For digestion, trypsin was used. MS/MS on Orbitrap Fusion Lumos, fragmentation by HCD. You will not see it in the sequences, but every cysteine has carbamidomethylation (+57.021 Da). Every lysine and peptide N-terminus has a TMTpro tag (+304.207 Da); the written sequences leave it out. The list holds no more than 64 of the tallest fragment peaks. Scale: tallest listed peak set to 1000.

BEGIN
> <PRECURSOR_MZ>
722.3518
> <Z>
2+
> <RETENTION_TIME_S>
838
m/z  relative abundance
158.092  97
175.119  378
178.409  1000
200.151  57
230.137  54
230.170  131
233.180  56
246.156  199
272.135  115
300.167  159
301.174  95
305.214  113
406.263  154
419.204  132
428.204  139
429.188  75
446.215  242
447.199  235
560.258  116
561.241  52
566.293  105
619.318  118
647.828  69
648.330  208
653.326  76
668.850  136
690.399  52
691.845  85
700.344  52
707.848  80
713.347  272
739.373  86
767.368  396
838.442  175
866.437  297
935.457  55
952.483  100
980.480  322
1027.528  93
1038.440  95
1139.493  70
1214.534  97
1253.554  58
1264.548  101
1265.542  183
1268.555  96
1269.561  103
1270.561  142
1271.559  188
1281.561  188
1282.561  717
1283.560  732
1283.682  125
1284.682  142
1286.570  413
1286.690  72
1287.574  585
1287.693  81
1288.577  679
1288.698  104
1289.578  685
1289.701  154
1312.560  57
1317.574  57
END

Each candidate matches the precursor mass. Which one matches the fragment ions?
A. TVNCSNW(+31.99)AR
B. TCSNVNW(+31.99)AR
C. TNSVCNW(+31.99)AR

It's B: TCSNVNW(+31.99)AR. Matched b and y ion counts: 7 for A, 9 for B and 7 for C.

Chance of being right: 90%
What each peak is: 767.368 b4 | 175.119 y1 | 980.480 b6 | 866.437 b5 | 713.347 precursor-H2O++ | 446.215 y3-H2O | 447.199 y3-NH3 | 246.156 y2 | 838.442 a5 | 406.263 b1 | 560.258 y4-H2O | 305.214 tag ion | 566.293 b2 | 952.483 a6 | 158.092 y1-NH3 | 1038.440 y8 | 739.373 a4 | 653.326 b3 | 561.241 y4-NH3